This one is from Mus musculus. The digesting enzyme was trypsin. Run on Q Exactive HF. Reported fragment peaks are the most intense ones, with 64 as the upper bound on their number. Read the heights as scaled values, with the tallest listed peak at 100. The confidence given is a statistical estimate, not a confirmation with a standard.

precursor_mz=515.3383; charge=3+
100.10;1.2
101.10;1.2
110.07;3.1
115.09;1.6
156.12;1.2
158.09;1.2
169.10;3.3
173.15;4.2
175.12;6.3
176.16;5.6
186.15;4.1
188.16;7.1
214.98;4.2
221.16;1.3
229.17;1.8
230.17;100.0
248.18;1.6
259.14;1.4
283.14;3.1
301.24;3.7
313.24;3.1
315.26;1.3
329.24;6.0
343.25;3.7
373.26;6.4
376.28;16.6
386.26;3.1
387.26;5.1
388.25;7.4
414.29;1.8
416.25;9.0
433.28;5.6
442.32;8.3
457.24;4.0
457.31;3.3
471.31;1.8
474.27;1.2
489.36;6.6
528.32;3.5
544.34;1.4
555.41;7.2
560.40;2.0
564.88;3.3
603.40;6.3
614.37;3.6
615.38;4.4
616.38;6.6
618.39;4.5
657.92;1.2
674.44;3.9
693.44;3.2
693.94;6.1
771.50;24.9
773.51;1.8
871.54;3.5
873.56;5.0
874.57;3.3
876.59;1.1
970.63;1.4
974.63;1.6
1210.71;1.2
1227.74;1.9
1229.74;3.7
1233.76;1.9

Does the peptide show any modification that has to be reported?
Yes, it bears a TMT 6/10/11-plex tag on the N-terminus, a TMT 6/10/11-plex tag on K2 and a TMT 6/10/11-plex tag on K7.

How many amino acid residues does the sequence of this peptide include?
Residues: 7.

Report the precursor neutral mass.
Take the m/z, subtract 1.00728, multiply what remains by 3, and you get 1542.993 Da.

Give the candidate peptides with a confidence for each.
[TMT6plex]-WK[TMT6plex]PANLK[TMT6plex]
Assignment confidence: 0.99

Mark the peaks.
230.17 cleaved tag, 283.14 int(PAN), 376.28 y_1, 387.26 b_2^2, 388.25 a_1, 416.25 b_1, 471.31 b_4^2, 489.36 y_2, 528.32 b_5^2, 564.88 y_6^2, 603.40 y_3, 674.44 y_4, 771.50 y_5, 773.51 b_2

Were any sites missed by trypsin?
There are none.

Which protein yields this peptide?
3-hydroxyisobutyryl-CoA hydrolase, mitochondrial (Hibch, Q8QZS1), residues 358 to 364.